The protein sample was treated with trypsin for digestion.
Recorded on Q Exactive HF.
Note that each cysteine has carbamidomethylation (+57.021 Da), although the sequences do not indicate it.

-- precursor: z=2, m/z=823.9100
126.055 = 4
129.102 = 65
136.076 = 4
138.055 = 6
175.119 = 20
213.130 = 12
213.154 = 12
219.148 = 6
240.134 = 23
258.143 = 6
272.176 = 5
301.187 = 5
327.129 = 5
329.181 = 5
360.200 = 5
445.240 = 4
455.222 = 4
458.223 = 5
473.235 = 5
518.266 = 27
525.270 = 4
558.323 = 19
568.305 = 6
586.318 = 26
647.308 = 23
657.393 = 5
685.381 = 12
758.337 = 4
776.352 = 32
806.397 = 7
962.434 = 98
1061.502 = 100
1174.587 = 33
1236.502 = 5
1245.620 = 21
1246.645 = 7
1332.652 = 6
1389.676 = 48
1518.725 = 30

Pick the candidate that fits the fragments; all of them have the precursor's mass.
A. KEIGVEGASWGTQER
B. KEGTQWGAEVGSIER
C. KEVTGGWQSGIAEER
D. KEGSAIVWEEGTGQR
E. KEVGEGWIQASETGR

Candidate D. Matched b and y ions stand at 4 for A, 5 for B, 4 for C, 16 for D and 4 for E.

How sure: near certain, 99%
Ion assignments: 175.119 is y1; 240.134 is b2-H2O; 258.143 is b2; 329.181 is GSAI internal; 360.200 is y3; 445.240 is a5; 455.222 is b5-H2O; 473.235 is b5; 518.266 is y5; 558.323 is a6; 568.305 is b6-H2O; 586.318 is b6; 647.308 is y6; 657.393 is a7; 685.381 is b7; 758.337 is y7-H2O; 776.352 is y7; 962.434 is y8; 1061.502 is y9; 1174.587 is y10; 1245.620 is y11; 1332.652 is y12; 1389.676 is y13; 1518.725 is y14